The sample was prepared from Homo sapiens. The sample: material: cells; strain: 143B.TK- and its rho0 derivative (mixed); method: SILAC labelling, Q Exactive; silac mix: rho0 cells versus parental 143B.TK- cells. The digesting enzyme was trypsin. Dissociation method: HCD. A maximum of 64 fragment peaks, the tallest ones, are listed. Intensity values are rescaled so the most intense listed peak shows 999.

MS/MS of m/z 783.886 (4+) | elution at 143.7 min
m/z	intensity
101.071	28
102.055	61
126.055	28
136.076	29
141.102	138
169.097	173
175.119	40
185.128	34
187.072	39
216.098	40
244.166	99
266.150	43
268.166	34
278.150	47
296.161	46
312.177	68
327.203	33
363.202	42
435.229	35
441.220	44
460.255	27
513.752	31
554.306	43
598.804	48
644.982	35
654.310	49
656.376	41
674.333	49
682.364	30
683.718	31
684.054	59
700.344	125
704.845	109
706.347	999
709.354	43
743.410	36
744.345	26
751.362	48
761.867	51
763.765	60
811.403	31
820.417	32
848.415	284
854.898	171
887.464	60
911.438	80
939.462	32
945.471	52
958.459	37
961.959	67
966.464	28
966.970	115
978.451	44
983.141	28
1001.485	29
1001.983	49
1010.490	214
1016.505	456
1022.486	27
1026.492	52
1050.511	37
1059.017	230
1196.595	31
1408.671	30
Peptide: APPPPPVSSGEPPTLGENPDGLSQEQLEHR
Confidence in the match: high
Calculated monoisotopic mass: 3131.5160 Da
Backbone bonds with an ion: 23 of 29
Source protein: B-cell CLL/lymphoma 9 protein (BCL9, O00512)
Position in protein: 330-359
Species: Homo sapiens
Stretches of unproven order: A1-P2, P6-V7, S9-G10, G16-E17, P19-D20, G21-L22
Interpreted peaks:
101.071	28	imm Q
102.055	61	imm E
126.055	28	?
136.076	29	?
141.102	138	a2
169.097	173	b2
175.119	40	y1
185.128	34	?
187.072	39	internal GE
216.098	40	internal SQ
244.166	99	?
266.150	43	b3
268.166	34	?
278.150	47	internal PPT-18
296.161	46	internal PPT
312.177	68	y2
327.203	33	?
363.202	42	b4
435.229	35	?
441.220	44	y3
460.255	27	b5
513.752	31	y8^2
554.306	43	y4
598.804	48	y10^2
644.982	35	?
654.310	49	?
656.376	41	b7
674.333	49	?
682.364	30	y5
683.718	31	?
684.054	59	?
700.344	125	?
704.845	109	y12^2
706.347	999	y19^3
709.354	43	?
743.410	36	b8
744.345	26	?
751.362	48	?
761.867	51	y13^2
763.765	60	?
811.403	31	y6
820.417	32	?
848.415	284	?
854.898	171	y15^2
887.464	60	b10
911.438	80	y16^2
939.462	32	y7
945.471	52	?
958.459	37	?
961.959	67	y17^2
966.464	28	?
966.970	115	?
978.451	44	?
983.141	28	?
1001.485	29	y18-18^2
1001.983	49	y18-17^2
1010.490	214	y18^2
1016.505	456	b11
1022.486	27	?
1026.492	52	y8
1050.511	37	y19-17^2
1059.017	230	y19^2
1196.595	31	y10
1408.671	30	y12